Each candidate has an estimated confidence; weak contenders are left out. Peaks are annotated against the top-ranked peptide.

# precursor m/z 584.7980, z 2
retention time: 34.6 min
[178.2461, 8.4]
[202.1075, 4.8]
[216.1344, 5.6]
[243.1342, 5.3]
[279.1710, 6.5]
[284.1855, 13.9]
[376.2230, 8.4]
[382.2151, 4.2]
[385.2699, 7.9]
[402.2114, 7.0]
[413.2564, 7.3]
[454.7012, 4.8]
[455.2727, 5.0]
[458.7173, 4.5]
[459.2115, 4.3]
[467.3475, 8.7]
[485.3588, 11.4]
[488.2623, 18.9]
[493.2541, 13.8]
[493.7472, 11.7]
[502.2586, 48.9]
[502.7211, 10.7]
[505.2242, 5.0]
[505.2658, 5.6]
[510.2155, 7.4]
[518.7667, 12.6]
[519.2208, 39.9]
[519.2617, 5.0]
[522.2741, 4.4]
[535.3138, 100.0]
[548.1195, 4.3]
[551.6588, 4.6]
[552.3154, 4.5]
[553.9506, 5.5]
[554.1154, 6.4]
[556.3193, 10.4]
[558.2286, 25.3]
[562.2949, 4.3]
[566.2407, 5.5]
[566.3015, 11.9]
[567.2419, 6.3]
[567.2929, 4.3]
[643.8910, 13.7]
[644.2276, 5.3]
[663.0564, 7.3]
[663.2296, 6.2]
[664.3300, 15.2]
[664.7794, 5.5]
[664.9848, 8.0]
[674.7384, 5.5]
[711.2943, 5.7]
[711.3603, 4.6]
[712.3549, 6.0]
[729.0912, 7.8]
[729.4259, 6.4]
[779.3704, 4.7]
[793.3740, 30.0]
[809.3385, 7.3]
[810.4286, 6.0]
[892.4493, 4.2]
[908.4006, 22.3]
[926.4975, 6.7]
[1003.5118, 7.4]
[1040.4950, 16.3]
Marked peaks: y2 +LF 279.17; y3 +P 376.22; y4 +E 505.27; y8 1040.50; b5 664.33; b6 +E 793.37; b8 +PL 1003.51; b8^2 502.26; b8-H2O^2 493.25; b8-NH3^2 493.75
Proposed peptides:
1. KYKEDEPLF 0.99
PTMs: none; Precursor mass error: +0.2 ppm; Explained intensity: 23%; Backbone bonds with an ion: 5 of 8; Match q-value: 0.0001; Taxon: Homo sapiens; Precursor neutral mass: 1167.581 Da

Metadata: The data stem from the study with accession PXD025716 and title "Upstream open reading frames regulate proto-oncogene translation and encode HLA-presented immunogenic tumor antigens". Organism of origin: Homo sapiens. Experimental condition: material: CD34-enriched hematopoietic progenitor cells from mobilized blood; clinical group: benign (no hematological malignancy); extract: HLA class I peptides (W6/32 immunoaffinity); method: nano-LC-MS/MS, Orbitrap Fusion Lumos, CID, positive. These are peptides measured without any protease digest. The data were collected using CID fragmentation.